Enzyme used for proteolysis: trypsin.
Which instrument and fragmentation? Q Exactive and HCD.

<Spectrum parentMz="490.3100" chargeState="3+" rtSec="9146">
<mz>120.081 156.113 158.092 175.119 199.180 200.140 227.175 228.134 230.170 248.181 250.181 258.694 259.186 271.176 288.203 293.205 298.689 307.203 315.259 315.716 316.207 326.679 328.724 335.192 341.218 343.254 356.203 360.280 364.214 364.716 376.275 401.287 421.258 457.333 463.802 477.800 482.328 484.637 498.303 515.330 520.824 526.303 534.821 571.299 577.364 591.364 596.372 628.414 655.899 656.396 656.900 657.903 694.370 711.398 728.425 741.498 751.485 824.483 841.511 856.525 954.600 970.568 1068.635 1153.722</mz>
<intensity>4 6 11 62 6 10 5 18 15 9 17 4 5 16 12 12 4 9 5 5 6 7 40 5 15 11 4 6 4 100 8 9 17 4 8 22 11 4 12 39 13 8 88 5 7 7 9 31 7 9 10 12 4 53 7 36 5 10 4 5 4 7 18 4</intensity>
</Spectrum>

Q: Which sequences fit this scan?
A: (tmt)-LRNDLLNIIR
Confidence in the match: 0.99
Next best: n/a

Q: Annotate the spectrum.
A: 364.72 [b4^2], 534.82 [b7^2], 175.12 [y1], 711.40 [b4-NH3], 515.33 [y4], 741.50 [y6], 628.41 [y5], 477.80 [b6^2], 228.13 [int LN], 1068.64 [b7], 250.18 [b2^2], 421.26 [b5^2], 271.18 [y2-NH3], 341.22 [int LLN], 230.17 [intact tag], 288.20 [y2], 498.30 [y4-NH3], 482.33 [b2-NH3], 343.25 [b1], 158.09 [y1-NH3], 824.48 [b5-NH3], 200.14 [int LN-CO], 596.37 [b3-NH3], 307.20 [b3^2], 401.29 [y3], 526.30 [b7-NH3^2], 591.36 [b8^2], 970.57 [y8], 728.43 [b4], 199.18 [int LL-CO], 315.26 [a1], 227.18 [int LL], 856.53 [y7], 356.20 [b4-NH3^2], 841.51 [b5], 954.60 [b6], 484.64 [precursor-NH3^3], 298.69 [b3-NH3^2]

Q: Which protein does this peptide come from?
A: Telomeric repeat-binding factor 2 (TERF2, Q15554), residues 233 to 242.

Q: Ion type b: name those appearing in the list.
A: b1, b2, b3, b4, b5, b6, b7 and b8.

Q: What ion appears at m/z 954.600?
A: m/z 954.600 is assigned as b6, that is, the first 6 residues (LRNDLL), charge 1+.

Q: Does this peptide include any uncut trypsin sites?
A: Missed sites: 1, after R2.